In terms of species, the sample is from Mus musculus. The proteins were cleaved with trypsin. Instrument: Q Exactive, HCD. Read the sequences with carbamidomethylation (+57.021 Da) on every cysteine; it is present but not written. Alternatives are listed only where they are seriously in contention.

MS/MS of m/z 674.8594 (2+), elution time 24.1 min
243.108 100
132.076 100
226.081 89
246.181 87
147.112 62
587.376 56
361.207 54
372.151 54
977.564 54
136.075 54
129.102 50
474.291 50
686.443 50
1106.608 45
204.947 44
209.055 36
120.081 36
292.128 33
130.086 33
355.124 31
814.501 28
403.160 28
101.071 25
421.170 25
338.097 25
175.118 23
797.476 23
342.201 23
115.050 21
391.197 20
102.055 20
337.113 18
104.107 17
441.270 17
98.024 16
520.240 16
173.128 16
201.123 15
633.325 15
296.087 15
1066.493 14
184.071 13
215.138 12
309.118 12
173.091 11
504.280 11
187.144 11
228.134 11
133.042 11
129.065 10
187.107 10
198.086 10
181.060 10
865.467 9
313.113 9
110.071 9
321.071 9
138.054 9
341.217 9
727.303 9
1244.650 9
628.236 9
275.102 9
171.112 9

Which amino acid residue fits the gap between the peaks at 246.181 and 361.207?
The spacing of 115.026 matches aspartate (D), whose residue mass is 115.027.

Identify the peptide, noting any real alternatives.
NQEYQVLLDVK
Confidence: confident
Alternatives: none close

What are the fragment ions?
  101.07 immonium Q
  102.06 immonium E
  129.10 y1-18
  130.09 y1-17
  136.08 immonium Y
  147.11 y1
  226.08 b2-17
  228.13 internal-QV
  243.11 b2
  246.18 y2
  292.13 internal-YQ
  341.22 internal-QVL
  342.20 internal-LLD
  355.12 b3-17
  361.21 y3
  372.15 b3
  391.20 internal-YQV
  403.16 internal-QEY-18
  421.17 internal-QEY
  441.27 internal-VLLD
  474.29 y4
  504.28 internal-YQVL
  520.24 internal-EYQV
  587.38 y5
  686.44 y6
  797.48 y7-17
  814.50 y7
  977.56 y8
  1106.61 y9

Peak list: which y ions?
y1, y2, y3, y4, y5, y6, y7, y8 and y9.

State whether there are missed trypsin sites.
Zero.